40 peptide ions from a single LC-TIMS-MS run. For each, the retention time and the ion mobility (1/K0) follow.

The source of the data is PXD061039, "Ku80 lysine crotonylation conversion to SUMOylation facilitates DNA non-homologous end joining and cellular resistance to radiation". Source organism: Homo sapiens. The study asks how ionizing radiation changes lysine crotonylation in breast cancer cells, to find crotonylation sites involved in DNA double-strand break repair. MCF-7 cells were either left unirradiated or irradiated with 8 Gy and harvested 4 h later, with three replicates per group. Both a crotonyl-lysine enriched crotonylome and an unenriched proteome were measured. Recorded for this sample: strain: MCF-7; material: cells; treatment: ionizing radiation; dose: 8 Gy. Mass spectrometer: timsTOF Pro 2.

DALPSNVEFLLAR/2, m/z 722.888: 69.2 min, 1/K0 1.004
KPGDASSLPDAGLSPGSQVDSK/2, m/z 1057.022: 24.6 min, 1/K0 1.179
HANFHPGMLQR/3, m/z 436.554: 7.5 min, 1/K0 0.784
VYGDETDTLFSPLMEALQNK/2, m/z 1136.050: 82.7 min, 1/K0 1.259
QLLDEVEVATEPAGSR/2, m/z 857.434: 45.3 min, 1/K0 1.079
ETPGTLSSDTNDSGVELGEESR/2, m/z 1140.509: 29.1 min, 1/K0 1.217
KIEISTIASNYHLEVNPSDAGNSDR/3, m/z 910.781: 44.2 min, 1/K0 0.985
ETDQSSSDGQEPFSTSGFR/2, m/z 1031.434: 29.7 min, 1/K0 1.144
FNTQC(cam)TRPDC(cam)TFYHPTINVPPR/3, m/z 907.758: 36.0 min, 1/K0 1.071
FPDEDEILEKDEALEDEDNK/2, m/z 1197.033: 46.5 min, 1/K0 1.278
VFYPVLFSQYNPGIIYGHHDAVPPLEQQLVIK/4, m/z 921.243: 79.1 min, 1/K0 1.072
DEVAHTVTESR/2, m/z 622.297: 5.9 min, 1/K0 0.938
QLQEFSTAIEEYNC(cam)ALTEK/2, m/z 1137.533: 61.9 min, 1/K0 1.218
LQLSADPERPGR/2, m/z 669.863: 13.2 min, 1/K0 0.982
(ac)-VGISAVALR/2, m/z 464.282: 27.0 min, 1/K0 0.823
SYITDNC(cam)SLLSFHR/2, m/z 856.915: 43.3 min, 1/K0 1.107
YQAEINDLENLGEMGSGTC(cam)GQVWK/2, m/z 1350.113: 63.7 min, 1/K0 1.336
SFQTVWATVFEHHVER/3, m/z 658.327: 56.3 min, 1/K0 0.904
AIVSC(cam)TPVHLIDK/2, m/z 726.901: 31.4 min, 1/K0 1.055
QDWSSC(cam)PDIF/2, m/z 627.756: 59.6 min, 1/K0 0.916
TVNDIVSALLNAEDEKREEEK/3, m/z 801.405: 59.9 min, 1/K0 1.021
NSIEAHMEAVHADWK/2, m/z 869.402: 24.5 min, 1/K0 1.104
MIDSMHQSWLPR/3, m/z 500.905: 34.1 min, 1/K0 0.815
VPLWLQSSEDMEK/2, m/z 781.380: 46.9 min, 1/K0 1.065
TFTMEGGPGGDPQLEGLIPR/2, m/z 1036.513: 64.6 min, 1/K0 1.184
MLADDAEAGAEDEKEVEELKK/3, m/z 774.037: 28.0 min, 1/K0 1.024
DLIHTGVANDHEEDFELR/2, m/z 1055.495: 38.9 min, 1/K0 1.225
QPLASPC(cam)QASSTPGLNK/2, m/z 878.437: 19.4 min, 1/K0 1.116
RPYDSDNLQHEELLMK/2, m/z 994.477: 24.8 min, 1/K0 1.159
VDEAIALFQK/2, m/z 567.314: 41.5 min, 1/K0 0.927
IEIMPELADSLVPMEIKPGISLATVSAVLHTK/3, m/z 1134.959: 85.1 min, 1/K0 1.200
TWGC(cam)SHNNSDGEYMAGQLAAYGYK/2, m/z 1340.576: 41.2 min, 1/K0 1.329
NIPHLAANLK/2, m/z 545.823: 18.7 min, 1/K0 0.907
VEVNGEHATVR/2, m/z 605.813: 5.8 min, 1/K0 0.925
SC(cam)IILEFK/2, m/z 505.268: 42.9 min, 1/K0 0.844
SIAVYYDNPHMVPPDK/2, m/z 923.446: 31.8 min, 1/K0 1.152
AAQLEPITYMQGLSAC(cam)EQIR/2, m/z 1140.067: 64.4 min, 1/K0 1.249
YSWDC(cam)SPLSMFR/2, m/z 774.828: 69.4 min, 1/K0 1.027
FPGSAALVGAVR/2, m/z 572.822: 38.1 min, 1/K0 0.899
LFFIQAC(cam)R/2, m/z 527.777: 43.0 min, 1/K0 0.866